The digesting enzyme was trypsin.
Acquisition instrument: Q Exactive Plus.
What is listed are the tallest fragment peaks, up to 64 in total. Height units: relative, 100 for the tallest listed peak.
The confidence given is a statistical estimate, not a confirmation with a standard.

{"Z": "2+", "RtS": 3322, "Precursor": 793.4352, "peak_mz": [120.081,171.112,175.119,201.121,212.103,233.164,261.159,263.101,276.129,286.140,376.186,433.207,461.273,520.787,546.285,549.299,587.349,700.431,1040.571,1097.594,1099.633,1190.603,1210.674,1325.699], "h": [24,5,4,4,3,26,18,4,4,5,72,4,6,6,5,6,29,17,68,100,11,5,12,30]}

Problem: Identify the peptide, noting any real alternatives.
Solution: LFDLGPNEIGELIR - 99%

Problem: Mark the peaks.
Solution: imm. F = 120.081, LG internal = 171.112, y1 = 175.119, PN internal = 212.103, a2 = 233.164, b2 = 261.159, FD internal = 263.101, DLG internal = 286.140, b3 = 376.186, FDLG internal = 433.207, y9^2 = 520.787, b5 = 546.285, y10^2 = 549.299, y5 = 587.349, y6 = 700.431, y9 = 1040.571, y10 = 1097.594, y11 = 1210.674, y12 = 1325.699

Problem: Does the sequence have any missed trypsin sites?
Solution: No site was missed.